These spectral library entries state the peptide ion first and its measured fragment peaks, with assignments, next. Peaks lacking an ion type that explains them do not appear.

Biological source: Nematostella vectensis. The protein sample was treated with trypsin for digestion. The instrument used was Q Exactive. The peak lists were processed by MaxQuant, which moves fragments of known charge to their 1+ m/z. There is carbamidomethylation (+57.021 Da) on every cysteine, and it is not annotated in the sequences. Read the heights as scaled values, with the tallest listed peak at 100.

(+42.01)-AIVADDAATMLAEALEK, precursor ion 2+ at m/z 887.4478
227.138	92	b2
298.212	14	a3
326.208	100	b3
397.243	30	b4
401.164	7	int(VADD)
460.277	30	y4
627.305	14	b6
660.350	11	y6
698.333	12	b7
773.432	15	y7
1005.528	15	y9
1076.561	31	y10
1147.611	10	y11
1262.622	11	y12
1377.662	35	y13
1448.690	12	y14
Assignment confidence: 0.99

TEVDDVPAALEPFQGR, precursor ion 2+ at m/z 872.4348
120.081	21	immonium F
175.119	6	y1
203.102	5	a2
231.097	14	b2
330.129	8	int(VDD)
330.167	5	b3
542.208	10	b5-H2O
543.290	5	y10²⁺
560.219	10	b5
604.320	18	y5
641.279	4	b6-H2O
659.289	4	b6
733.361	5	y6
846.442	4	y7
917.485	4	y8
988.516	14	y9
1085.574	100	y10
1414.702	4	y13
Assignment confidence: 0.99

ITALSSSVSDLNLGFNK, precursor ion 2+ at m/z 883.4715
129.102	17	y1-H2O
130.087	8	y1-NH3
147.113	8	y1
157.134	9	int(AL-CO)
171.113	4	int(LG)
173.093	11	int(TA)
185.129	4	int(AL)
187.145	18	a2
197.128	59	b2-H2O
201.124	8	int(LS)
215.139	23	b2
261.156	16	y2
268.165	100	b3-H2O
272.161	8	int(ALS)
286.176	41	b3
343.159	3	int(DLN)
371.266	17	a4
373.209	9	int(TALS)
399.258	7	b4
408.223	11	y3
465.245	46	y4
468.284	4	b5-H2O
486.294	7	b5
555.313	3	b6-H2O
578.328	19	y5
642.348	3	b7-H2O
675.351	4	y6-NH3
692.376	26	y6
805.464	17	y7
920.487	13	y8
990.501	7	y9-NH3
1007.514	80	y9
1106.584	39	y10
1193.616	48	y11
1280.649	63	y12
1349.668	7	y13-H2O
1367.679	91	y13
1480.772	20	y14
Assignment confidence: 0.99